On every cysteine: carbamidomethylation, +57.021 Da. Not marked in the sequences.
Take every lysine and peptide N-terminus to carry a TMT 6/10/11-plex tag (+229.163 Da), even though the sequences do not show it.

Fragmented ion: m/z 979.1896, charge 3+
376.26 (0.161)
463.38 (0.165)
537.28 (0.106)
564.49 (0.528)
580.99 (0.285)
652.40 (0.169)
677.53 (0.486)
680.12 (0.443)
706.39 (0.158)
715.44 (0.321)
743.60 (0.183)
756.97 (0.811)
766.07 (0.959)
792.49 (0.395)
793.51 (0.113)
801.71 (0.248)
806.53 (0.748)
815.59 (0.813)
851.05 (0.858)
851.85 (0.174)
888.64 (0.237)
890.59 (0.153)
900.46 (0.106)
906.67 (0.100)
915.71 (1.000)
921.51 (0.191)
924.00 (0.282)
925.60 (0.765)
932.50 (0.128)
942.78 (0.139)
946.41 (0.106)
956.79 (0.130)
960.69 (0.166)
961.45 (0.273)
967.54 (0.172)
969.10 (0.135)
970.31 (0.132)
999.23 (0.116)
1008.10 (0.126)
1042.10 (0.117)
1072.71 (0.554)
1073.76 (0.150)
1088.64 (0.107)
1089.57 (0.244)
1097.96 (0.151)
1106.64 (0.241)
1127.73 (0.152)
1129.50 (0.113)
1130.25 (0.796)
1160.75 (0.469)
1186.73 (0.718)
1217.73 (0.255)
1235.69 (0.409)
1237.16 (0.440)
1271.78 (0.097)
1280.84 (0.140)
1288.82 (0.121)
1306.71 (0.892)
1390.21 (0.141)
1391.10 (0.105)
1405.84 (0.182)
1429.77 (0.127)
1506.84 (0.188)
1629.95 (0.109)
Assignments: 376.26 (y1+ +K) | 463.38 (y2+ +S) | 564.49 (y3+ +T) | 677.53 (y4+ +I) | 792.49 (y5+ +D) | 921.51 (y6+ +E) | 1106.64 (y8+ +QG) | 1235.69 (y9+ +E) | 1306.71 (y10+ +A) | 1405.84 (y11+ +V) | 1506.84 (y12+ +T) | 888.64 (y15++ +PTA) | 537.28 (b5++) | 1160.75 (b6+ +S) | 580.99 (b6++) | 680.12 (b8++ +PT) | 1429.77 (b9+ +A) | 715.44 (b9++) | 766.07 (b10++ +T) | 1629.95 (b11+ +V) | 851.05 (b12++ +A) | 915.71 (b13++ +E) | 1008.10 (b15++ +QG) | 1072.71 (b16++ +E) | 1130.25 (b17++ +D) | 1186.73 (b18++ +I) | 1237.16 (b19++ +T) | 1280.84 (b20++ +S) | 960.69 (y7-H2O+) | 1088.64 (y8-H2O+) | 1089.57 (y8-NH3+) | 1217.73 (y9-H2O+) | 756.97 (b10-H2O++) | 806.53 (b11-H2O++) | 906.67 (b13-H2O++) | 999.23 (b15-H2O++) | 1271.78 (b20-H2O++) | 815.59 (b3+ or b11++) | 793.51 (y5+ isotope)
Possible peptides:
1. KNNEESPTATVAEQGEDITSK (confidence 0.99)
Mods: only the fixed ones; Calculated monoisotopic mass: 2934.5391 Da; Mass error: +2.7 ppm; Backbone bonds with an ion: 14 of 20; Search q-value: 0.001; Species: Homo sapiens; Neutral mass: 2934.547 Da

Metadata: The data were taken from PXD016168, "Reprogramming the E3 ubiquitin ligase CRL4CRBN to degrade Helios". Organism(s): Homo sapiens. Experimental condition: run type: fraction series; strain: Jurkat; material: cells; health: T-cell acute lymphoblastic leukemia cell line; time: 4 hours; tmt channels: vehicle (DMSO) x3, ALV1 1 µM, ALV2 1 µM; fraction: 12. Proteins were proteolysed with trypsin. Mass spectrometer Orbitrap Fusion Lumos, fragmentation CID. Low-resolution MS/MS; allow 0.5 m/z on fragment masses.